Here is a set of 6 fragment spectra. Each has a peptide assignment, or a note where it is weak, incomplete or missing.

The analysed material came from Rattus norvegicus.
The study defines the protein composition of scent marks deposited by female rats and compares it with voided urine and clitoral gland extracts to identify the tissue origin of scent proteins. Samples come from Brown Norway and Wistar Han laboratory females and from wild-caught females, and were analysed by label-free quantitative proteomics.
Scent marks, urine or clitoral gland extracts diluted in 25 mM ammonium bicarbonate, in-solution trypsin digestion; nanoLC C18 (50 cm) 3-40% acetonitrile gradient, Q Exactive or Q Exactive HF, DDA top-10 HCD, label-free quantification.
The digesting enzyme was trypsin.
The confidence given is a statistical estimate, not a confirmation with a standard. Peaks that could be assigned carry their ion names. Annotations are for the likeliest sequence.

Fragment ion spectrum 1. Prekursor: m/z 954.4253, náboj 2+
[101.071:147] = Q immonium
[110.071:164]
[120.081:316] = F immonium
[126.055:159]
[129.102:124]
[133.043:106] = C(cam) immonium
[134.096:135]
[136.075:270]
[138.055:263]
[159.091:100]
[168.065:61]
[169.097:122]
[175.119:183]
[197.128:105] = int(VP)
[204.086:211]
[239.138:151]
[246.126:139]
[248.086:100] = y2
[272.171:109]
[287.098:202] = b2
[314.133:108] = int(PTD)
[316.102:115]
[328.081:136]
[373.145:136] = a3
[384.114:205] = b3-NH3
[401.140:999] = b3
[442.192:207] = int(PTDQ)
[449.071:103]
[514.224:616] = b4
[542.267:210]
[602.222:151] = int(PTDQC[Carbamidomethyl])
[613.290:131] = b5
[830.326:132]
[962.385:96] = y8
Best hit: [Carbamidomethyl]-DNNIVFSVPTDQC[Carbamidomethyl]IDN
P(correct): 0.40
Alternative assignments: -

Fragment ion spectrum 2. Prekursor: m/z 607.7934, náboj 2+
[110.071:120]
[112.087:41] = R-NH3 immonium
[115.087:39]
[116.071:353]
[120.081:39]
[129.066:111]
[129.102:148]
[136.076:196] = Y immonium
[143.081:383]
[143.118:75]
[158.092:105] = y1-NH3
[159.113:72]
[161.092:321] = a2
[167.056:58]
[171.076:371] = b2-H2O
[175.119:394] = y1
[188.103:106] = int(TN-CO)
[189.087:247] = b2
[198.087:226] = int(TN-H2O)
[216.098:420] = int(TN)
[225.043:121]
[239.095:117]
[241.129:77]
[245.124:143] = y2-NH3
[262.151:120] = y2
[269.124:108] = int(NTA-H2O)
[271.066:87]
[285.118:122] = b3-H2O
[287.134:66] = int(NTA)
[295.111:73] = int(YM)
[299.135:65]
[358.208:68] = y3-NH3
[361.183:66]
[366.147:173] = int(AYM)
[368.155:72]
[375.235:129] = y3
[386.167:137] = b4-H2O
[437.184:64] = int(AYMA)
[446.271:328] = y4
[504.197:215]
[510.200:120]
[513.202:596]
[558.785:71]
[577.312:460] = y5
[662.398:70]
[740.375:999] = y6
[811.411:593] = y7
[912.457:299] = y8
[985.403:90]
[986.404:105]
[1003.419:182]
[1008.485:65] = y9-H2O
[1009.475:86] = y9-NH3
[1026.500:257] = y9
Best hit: STNTAYMALSR
P(correct): 0.75
Alternative assignments: -

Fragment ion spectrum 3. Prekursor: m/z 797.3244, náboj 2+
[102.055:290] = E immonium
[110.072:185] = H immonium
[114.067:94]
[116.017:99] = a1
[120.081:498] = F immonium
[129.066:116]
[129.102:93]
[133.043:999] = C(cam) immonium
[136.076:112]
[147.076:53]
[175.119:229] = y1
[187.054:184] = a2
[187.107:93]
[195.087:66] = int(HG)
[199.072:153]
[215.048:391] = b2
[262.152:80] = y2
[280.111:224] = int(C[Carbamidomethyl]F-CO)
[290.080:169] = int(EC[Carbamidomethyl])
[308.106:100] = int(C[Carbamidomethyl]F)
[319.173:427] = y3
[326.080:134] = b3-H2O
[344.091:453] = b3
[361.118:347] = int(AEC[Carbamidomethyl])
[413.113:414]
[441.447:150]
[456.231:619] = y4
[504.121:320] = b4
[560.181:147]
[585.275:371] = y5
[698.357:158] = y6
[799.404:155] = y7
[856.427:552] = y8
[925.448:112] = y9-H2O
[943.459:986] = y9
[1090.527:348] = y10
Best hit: C[Pyro-carbamidomethyl]AEC[Carbamidomethyl]FSGTIEHGSR
P(correct): 0.75
Alternative assignments: -

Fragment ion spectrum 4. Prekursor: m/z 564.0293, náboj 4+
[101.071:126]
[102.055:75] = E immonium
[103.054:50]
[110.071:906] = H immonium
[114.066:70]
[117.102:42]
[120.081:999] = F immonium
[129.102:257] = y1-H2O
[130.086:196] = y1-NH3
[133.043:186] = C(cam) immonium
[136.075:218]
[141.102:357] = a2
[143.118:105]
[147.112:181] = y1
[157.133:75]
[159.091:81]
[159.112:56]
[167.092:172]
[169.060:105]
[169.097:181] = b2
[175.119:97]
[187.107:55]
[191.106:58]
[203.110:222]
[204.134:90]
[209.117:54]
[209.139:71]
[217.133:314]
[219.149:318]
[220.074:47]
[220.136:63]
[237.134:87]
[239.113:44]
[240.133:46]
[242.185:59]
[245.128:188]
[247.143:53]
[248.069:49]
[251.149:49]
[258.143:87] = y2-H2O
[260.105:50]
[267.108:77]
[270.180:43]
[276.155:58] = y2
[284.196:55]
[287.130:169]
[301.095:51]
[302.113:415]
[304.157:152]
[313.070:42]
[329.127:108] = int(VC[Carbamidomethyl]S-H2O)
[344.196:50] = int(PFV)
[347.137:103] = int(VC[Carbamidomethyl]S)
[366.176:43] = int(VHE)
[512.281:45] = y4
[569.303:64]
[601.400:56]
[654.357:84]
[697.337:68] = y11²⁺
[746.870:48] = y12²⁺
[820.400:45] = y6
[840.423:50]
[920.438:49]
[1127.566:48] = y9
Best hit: APFVC[Carbamidomethyl]SVVHEGLHNH[Carbamidomethyl]HVEK
P(correct): 0.20
Alternative assignments: APFVC[Carbamidomethyl]SVVHEGLHNHH[Carbamidomethyl]VEK (prob. 0.20)
These differ only in where the modification sits.

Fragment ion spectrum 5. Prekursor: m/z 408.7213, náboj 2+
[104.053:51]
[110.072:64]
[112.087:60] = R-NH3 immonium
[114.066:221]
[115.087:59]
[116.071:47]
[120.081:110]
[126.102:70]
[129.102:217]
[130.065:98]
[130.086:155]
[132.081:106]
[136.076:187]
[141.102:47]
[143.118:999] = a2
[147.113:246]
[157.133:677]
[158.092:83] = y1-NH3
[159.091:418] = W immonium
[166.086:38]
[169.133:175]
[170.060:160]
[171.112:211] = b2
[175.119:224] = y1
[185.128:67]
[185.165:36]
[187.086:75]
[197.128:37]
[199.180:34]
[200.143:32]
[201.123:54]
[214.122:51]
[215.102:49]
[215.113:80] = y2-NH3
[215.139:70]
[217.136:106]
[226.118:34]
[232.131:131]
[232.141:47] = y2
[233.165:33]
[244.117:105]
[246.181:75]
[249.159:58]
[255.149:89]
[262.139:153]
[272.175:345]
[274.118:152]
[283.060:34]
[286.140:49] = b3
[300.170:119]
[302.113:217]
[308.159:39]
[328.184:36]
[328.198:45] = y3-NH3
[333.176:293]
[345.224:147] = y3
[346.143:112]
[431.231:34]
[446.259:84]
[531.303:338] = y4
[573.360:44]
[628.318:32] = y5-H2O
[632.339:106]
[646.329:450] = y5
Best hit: AVDWIGR
P(correct): 0.98
Alternative assignments: -
Bonds covered: 5 of 6

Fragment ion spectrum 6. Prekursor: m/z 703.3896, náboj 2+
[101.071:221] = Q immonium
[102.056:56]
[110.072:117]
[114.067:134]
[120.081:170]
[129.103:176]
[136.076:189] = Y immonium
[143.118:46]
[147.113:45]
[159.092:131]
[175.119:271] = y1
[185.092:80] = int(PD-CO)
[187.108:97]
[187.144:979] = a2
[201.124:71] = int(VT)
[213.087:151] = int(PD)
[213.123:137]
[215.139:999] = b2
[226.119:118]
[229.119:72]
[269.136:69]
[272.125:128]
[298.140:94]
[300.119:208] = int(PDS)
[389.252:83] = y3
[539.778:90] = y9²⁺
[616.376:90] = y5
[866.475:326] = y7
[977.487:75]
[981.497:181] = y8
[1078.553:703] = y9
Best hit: TLIPDSYQVTLR
P(correct): 0.99
Alternative assignments: -
Bonds covered: 7 of 11